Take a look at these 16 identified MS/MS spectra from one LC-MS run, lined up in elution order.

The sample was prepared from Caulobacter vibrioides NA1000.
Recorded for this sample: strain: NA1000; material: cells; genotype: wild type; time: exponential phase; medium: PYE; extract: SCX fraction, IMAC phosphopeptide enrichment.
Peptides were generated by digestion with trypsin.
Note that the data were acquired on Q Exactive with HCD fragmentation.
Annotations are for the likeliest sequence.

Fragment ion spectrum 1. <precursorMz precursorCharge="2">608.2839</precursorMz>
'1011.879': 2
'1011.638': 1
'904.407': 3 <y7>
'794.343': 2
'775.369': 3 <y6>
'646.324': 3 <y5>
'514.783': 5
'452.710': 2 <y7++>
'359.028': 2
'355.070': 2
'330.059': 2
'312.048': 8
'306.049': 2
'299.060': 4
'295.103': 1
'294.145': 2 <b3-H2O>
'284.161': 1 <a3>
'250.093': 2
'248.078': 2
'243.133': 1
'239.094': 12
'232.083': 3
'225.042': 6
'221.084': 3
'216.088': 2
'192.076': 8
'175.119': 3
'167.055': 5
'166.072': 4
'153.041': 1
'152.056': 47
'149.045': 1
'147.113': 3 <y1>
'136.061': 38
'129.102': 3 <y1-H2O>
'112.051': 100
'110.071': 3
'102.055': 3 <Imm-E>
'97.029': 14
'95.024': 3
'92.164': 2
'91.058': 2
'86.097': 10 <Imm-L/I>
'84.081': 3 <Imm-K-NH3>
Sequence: [Gln->pyro-Glu]-QSIEENNRDK
Estimated confidence: highly likely, 90%
Also possible: nothing close
Elemental formula: C48H78N16O21
Theoretical neutral mass: 1214.5527 Da
Protein match: Type I secretion outer membrane protein RsaFa (rsaFa, A0A0H3C731)
Protein positions: 327-336
Order taken from the database: Q1-I3, N6-D9

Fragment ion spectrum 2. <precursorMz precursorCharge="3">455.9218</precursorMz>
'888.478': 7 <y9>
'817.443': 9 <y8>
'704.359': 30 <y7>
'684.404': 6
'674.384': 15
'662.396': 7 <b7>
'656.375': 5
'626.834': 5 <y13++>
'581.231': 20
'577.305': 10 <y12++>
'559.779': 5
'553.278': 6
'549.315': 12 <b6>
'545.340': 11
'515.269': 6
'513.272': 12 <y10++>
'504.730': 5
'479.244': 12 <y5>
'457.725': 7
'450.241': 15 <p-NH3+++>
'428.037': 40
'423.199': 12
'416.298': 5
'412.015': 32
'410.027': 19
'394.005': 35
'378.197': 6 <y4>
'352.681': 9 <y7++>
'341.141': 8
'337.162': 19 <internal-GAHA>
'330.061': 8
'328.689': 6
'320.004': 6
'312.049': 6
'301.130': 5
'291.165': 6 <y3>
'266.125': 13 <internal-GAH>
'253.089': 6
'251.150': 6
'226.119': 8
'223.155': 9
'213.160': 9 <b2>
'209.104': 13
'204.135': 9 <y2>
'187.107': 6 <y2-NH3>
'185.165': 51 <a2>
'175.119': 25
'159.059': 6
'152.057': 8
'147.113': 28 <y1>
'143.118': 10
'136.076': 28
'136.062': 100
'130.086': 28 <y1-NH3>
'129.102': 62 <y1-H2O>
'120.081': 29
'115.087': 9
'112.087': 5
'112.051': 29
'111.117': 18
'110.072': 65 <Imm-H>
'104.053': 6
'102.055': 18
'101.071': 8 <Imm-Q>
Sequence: LVGAHALPQTSSGK
Estimated confidence: almost certain, 99%
Also possible: nothing close
Elemental formula: C59H100N18O19
Theoretical neutral mass: 1364.7412 Da
Protein match: Putative acyl-CoA synthetase CCNA_01223 (CCNA_01223, A0A0H3C605)
Protein positions: 542-555
Order taken from the database: G3-A4, P8-Q9
Probable second peptide in the scan: HADEAGLEEIRK, 3+, precursor 456.57. Ions: 209.104 is b2, 416.298 is y3, 545.340 is y4, 581.231 is b6, 674.384 is y5

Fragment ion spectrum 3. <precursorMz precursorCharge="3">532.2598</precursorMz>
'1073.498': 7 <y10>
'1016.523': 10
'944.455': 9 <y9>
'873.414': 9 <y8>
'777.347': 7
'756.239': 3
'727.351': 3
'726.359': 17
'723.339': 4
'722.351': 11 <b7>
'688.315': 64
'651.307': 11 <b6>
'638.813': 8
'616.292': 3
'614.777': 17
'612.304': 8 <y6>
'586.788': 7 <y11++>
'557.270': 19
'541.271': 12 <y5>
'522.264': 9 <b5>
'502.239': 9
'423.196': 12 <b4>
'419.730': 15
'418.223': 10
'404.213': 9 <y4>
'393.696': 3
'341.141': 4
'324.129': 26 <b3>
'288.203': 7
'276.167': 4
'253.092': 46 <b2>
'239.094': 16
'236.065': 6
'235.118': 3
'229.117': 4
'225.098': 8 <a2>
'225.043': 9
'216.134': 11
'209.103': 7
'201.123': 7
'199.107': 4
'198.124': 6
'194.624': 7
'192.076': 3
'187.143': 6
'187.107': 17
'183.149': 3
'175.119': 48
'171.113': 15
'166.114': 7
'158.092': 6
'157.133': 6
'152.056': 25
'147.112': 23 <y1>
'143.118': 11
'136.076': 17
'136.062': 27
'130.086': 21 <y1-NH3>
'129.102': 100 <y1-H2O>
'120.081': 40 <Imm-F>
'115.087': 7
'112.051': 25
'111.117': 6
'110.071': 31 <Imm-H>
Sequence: DHAVVEAFNAHAADK
Estimated confidence: almost certain, 99%
Also possible: nothing close
Elemental formula: C69H103N21O23
Theoretical neutral mass: 1593.7536 Da
Protein match: S-adenosylmethionine-dependent methyltransferase (CCNA_00065, A0A0H3C5V4)
Protein positions: 45-59
Order taken from the database: D1-H2, F8-N9, A12-D14

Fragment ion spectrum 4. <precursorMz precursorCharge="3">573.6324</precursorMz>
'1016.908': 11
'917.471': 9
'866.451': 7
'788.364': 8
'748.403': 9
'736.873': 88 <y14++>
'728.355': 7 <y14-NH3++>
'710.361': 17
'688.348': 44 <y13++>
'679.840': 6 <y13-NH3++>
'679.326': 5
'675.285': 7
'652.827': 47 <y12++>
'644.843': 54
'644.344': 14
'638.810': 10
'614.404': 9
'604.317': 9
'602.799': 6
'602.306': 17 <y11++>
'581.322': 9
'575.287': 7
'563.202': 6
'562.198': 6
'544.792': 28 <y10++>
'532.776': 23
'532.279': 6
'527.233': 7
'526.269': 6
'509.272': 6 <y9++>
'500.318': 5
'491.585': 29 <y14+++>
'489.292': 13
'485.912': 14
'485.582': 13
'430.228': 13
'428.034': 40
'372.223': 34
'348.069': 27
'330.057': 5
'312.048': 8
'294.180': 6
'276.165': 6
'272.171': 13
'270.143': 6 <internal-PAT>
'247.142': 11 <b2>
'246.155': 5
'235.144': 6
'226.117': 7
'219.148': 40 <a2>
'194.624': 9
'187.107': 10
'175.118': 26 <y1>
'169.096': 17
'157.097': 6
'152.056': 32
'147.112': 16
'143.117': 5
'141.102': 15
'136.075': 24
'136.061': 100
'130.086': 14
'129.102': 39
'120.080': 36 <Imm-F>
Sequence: FVPATDASSNEGLVRR
Estimated confidence: highly likely, 90%
Also possible: nothing close
Elemental formula: C73H119N23O25
Theoretical neutral mass: 1717.8747 Da
Protein match: 6-phosphogluconolactonase (pgl, Q9A6N1)
Protein positions: 75-90
Order taken from the database: F1-V2, S8-R15

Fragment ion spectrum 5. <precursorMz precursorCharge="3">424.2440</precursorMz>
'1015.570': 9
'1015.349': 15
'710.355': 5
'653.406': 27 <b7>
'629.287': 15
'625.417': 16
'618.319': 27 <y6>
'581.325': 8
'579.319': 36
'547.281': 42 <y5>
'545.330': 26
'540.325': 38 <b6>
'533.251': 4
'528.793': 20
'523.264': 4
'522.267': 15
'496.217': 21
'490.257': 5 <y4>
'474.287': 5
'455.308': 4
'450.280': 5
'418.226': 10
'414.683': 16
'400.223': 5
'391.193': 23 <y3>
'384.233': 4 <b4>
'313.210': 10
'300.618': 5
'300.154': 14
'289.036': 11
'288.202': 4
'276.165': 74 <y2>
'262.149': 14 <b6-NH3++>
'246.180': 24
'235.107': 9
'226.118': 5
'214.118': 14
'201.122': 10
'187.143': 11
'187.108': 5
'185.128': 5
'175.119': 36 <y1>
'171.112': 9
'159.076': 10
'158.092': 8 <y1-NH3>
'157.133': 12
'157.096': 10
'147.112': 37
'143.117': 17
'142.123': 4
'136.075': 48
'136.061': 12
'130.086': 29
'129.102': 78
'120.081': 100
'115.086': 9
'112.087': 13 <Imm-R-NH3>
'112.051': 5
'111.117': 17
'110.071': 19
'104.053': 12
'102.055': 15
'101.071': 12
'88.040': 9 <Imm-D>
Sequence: ARGVVGLAGVDTR
Estimated confidence: almost certain, 99%
Also possible: nothing close
Elemental formula: C53H95N19O17
Theoretical neutral mass: 1269.7153 Da
Protein match: Carbamoyl phosphate synthase small chain (carA, Q9A4J7)
Protein positions: 114-126
Order taken from the database: A1-V4, V5-G6

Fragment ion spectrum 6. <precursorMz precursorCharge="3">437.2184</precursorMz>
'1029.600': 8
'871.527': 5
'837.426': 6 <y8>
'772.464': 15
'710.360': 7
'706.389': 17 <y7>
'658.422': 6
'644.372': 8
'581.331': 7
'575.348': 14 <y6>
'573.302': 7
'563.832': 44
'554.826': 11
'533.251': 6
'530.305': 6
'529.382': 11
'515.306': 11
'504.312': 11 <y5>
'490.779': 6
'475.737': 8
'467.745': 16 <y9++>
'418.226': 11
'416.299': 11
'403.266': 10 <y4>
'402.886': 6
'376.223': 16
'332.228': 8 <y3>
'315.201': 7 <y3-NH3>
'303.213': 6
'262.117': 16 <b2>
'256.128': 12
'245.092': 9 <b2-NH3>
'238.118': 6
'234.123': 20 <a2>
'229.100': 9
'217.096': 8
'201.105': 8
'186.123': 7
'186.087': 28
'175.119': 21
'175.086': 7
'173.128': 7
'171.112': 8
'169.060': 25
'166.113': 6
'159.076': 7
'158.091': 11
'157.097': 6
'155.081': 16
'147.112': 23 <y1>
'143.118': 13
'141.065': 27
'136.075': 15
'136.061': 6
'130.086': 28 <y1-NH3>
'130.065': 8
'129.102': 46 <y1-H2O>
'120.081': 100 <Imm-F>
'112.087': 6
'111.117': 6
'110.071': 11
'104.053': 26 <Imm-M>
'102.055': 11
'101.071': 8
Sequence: NFNPMMATAGKK
Estimated confidence: almost certain, 99%
Also possible: nothing close
Elemental formula: C56H92N16O16S2
Theoretical neutral mass: 1308.6319 Da
Protein match: Succinyl-CoA:3-ketoacid-coenzyme A transferase subunit A (CCNA_00206, A0A0H3C5D7)
Protein positions: 175-186
Order taken from the database: N1-F2, G10-K11
Probable second peptide in the scan: ANPGTVNELLRK, 3+, precursor 437.92. Ions: 186.087 is b2, 303.213 is y2, 416.299 is y3, 529.382 is y4, 658.422 is y5, 772.464 is y6, 871.527 is y7, 1029.600 is y9

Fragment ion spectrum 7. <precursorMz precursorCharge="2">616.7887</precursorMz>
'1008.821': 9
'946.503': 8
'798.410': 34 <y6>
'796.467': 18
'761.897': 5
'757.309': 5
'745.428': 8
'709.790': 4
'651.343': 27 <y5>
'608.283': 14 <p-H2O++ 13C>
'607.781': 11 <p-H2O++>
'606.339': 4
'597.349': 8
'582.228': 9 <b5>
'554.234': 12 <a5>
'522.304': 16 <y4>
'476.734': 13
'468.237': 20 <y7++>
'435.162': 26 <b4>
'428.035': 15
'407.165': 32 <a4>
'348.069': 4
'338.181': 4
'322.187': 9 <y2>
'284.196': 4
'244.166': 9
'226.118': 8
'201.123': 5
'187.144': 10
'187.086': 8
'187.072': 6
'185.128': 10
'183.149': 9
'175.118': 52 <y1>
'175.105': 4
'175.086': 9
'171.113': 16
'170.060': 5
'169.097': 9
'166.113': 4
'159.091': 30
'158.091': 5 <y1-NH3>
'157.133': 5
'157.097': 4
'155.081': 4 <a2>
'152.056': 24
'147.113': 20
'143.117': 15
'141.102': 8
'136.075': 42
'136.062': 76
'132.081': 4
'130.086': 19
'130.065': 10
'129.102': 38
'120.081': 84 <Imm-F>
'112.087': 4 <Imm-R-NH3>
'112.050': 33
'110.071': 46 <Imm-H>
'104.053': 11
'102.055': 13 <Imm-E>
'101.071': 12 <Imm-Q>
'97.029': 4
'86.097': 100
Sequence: [Gln->pyro-Glu]-QADHFETVFR
Estimated confidence: almost certain, 99%
Also possible: nothing close
Elemental formula: C56H77N15O17
Theoretical neutral mass: 1231.5622 Da
Protein match: Arginine--tRNA ligase (argS, B8H4W0)
Protein positions: 365-374
Order taken from the database: Q1-D3, T7-V8

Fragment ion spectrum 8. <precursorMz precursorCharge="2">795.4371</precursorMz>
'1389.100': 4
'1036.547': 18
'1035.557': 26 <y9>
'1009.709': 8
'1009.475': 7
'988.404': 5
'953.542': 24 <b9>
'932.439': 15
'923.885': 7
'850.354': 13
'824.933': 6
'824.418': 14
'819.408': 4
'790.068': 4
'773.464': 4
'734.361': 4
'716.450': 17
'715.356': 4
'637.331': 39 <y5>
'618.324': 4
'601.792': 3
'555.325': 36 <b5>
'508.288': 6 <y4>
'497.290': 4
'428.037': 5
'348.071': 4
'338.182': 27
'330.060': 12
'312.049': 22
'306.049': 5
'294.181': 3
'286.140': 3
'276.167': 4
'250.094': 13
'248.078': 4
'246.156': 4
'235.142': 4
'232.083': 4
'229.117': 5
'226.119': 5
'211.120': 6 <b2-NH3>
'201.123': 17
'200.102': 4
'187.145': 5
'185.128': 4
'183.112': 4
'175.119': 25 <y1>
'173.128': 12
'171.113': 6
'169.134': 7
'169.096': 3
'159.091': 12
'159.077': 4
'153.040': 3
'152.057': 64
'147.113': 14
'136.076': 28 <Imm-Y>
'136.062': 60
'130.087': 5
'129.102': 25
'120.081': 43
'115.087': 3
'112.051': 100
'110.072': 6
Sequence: ARVLDVLADEGYIR
Estimated confidence: highly likely, 90%
Also possible: nothing close
Elemental formula: C70H116N20O22
Theoretical neutral mass: 1588.8573 Da
Protein match: Small ribosomal subunit protein uS8 (rpsH, B8H4E8)
Protein positions: 34-47
Order taken from the database: A1-D5, V6-D9, G11-I13

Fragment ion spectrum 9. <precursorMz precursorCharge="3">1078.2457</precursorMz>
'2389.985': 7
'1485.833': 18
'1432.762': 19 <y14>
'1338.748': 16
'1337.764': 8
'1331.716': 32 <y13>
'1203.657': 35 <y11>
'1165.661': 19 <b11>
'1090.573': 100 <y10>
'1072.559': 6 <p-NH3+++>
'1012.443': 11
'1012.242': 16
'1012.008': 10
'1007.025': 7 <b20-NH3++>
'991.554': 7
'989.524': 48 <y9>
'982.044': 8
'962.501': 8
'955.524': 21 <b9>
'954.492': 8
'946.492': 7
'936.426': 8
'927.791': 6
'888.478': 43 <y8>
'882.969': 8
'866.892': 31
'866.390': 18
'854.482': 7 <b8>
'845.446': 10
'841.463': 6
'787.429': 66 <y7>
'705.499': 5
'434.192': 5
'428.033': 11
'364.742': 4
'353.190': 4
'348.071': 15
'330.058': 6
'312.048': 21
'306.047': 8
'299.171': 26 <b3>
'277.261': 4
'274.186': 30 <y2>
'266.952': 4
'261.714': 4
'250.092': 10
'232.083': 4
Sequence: NAILANTRTPITAFNTTTGAITTTPTISDVR
Estimated confidence: highly likely, 90%
Also possible: nothing close
Elemental formula: C139H234N40O48
Theoretical neutral mass: 3231.7099 Da
Protein match: TonB-dependent outer membrane receptor ChvT (chvT, A0A0H3CCA6)
Protein positions: 443-473
Order taken from the database: N1-I3, L4-R8, P10-I11, T12-T17, G19-A20, P25-D29, V30-R31

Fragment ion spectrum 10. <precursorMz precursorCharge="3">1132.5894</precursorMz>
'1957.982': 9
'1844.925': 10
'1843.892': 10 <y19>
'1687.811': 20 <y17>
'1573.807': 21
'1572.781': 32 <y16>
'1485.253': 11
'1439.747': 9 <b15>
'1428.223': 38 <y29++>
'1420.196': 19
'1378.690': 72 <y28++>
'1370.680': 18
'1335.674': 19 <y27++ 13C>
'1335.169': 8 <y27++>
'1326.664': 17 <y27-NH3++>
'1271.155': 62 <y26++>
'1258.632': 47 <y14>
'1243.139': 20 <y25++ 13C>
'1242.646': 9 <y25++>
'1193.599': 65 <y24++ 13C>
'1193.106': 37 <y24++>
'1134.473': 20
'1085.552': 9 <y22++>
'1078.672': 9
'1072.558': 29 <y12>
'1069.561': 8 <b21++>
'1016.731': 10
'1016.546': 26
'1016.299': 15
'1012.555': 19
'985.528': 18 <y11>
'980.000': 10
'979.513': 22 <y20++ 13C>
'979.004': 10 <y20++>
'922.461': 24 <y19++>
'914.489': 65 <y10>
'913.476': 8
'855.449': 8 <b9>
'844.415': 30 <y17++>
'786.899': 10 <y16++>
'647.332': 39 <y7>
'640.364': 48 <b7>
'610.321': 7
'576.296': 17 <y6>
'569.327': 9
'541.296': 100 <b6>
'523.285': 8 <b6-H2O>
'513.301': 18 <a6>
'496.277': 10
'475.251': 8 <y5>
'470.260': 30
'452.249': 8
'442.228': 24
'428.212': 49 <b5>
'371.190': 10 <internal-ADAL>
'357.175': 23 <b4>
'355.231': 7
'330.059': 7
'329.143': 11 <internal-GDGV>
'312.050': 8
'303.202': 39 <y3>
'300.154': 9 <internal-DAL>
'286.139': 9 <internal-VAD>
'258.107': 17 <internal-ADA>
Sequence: AVADALVSQGVSQNVLGVDWKGESAPAVATGDGVK
Estimated confidence: almost certain, 99%
Also possible: nothing close
Elemental formula: C147H239N41O51
Theoretical neutral mass: 3394.7369 Da
Protein match: Outer membrane protein (CCNA_03609, A0A0H3CCM9)
Protein positions: 354-388
Order taken from the database: A1-D4, S12-Q13, N14-V15, G17-V18, W20-K21, G22-E23, P26-V28, G31-D32, G33-K35

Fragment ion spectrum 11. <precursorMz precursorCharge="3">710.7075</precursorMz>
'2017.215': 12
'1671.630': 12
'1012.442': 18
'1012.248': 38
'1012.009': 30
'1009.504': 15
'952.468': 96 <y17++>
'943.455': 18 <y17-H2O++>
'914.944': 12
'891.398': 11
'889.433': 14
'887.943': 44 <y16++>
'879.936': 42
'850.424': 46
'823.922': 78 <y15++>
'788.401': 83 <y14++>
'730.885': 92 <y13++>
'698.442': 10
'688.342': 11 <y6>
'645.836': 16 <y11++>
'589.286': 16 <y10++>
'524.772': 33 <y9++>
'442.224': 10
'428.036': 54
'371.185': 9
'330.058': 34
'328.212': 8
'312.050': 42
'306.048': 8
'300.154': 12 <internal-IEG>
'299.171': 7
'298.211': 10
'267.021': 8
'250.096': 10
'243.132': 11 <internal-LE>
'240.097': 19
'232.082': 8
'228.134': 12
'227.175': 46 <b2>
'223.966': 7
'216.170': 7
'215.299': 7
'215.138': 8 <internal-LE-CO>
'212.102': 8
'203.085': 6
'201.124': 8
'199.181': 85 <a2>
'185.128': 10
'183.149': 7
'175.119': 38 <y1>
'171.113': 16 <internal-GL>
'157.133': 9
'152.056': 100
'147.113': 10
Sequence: LLEQADGLIEGFRPGVMER
Estimated confidence: almost certain, 99%
Also possible: nothing close
Elemental formula: C93H152N26O29S
Theoretical neutral mass: 2129.0939 Da
Protein match: Alpha-methylacyl-CoA racemase (CCNA_01917, A0A0H3C7Q8)
Protein positions: 74-92
Order taken from the database: G7-L8, G11-R13, P14-E18

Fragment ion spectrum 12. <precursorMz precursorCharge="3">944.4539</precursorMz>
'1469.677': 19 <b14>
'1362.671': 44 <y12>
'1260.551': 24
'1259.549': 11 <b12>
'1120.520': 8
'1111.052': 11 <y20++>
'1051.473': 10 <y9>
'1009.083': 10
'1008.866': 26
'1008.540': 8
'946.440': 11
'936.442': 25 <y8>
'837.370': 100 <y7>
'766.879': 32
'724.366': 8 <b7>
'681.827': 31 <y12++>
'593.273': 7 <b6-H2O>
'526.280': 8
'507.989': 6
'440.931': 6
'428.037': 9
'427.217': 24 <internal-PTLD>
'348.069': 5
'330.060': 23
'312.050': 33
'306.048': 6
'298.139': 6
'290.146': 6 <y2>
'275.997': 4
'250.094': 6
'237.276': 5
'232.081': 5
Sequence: GHTDTVIDFDGTPLPTLDVPATYDDR
Estimated confidence: highly likely, 90%
Also possible: nothing close
Elemental formula: C124H187N31O45
Theoretical neutral mass: 2830.3297 Da
Protein match: TonB-dependent receptor (CCNA_00338, A0A0H3C5N1)
Protein positions: 318-343
Order taken from the database: G1-V6, D8-T12, P13-L14, P15-L17, P20-D24, D25-R26

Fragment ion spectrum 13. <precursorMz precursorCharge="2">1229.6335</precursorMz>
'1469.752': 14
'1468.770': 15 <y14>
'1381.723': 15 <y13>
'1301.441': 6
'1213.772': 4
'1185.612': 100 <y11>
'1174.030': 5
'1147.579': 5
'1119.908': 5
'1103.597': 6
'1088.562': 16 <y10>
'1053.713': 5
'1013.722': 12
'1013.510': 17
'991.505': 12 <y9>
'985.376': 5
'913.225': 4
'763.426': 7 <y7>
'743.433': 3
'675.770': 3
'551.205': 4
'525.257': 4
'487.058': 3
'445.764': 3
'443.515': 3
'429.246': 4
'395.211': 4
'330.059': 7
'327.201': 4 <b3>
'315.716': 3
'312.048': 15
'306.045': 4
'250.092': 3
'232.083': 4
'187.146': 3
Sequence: LVNLSEGGGYSPVPPPMPVFAMAK
Estimated confidence: highly likely, 90%
Also possible: nothing close
Elemental formula: C113H176N26O31S2
Theoretical neutral mass: 2457.2436 Da
Protein match: SIMPL family protein (CCNA_02378, A0A0H3CAI1)
Protein positions: 197-220
Order taken from the database: L1-N3, L4-Y10, P12-V13, P16-M17, P18-K24

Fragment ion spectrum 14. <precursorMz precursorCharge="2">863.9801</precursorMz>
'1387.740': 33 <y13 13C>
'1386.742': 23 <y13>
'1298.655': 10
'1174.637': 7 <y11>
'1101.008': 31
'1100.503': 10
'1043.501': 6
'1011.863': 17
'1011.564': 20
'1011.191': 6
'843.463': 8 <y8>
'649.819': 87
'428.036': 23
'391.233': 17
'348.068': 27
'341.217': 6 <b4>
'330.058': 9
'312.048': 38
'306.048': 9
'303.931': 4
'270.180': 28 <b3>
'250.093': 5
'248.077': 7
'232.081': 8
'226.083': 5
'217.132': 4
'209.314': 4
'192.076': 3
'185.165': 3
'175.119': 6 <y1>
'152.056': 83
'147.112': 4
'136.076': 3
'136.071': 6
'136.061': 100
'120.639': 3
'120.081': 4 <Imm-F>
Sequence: GVLAPDFALDAGLAQLR
Estimated confidence: highly likely, 90%
Also possible: nothing close
Elemental formula: C78H127N21O23
Theoretical neutral mass: 1725.9414 Da
Protein match: DUF885 domain-containing protein (CCNA_02093, A0A0H3C9R8)
Protein positions: 204-220
Order taken from the database: G1-L3, P5-D6, F7-L9, D10-L16

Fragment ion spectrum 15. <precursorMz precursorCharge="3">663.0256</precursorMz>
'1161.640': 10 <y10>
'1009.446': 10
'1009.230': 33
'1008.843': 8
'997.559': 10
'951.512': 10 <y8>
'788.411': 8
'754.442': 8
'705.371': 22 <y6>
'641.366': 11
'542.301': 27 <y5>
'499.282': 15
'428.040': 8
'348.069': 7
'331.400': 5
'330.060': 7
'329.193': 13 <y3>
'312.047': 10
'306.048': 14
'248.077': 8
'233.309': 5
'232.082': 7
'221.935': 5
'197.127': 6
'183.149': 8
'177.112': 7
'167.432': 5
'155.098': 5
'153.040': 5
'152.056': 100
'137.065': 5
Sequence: AINDAVELPIFVYNVPGR
Estimated confidence: highly likely, 90%
Also possible: nothing close
Elemental formula: C92H143N23O26
Theoretical neutral mass: 1986.0575 Da
Protein match: 4-hydroxy-tetrahydrodipicolinate synthase (dapA, Q9A900)
Protein positions: 124-141
Order taken from the database: A1-L8, P9-I10, F11-V12, N14-V15, P16-R18

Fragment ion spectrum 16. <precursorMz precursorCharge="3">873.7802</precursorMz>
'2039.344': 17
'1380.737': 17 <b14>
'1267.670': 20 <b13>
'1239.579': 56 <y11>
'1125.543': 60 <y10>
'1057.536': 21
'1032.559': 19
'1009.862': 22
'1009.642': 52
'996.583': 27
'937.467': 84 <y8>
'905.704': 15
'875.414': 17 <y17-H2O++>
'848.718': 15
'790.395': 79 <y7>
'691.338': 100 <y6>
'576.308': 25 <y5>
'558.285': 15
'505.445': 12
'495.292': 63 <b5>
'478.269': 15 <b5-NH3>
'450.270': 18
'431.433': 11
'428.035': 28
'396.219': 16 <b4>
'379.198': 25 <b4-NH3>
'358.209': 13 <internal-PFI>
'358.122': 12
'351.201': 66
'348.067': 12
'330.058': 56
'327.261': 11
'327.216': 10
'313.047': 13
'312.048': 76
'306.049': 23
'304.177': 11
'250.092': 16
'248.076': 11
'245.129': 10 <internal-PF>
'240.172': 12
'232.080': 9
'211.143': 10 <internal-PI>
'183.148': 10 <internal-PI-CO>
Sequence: QGPIVPFIAETGGLNGMFVDTTAQR
Estimated confidence: highly likely, 90%
Also possible: nothing close
Elemental formula: C116H183N31O36S
Theoretical neutral mass: 2618.3163 Da
Protein match: Bifunctional protein PutA (putA, A0A0H3C5Q1)
Protein positions: 780-804
Order taken from the database: Q1-I4, P6-G13, G16-M17, T21-R25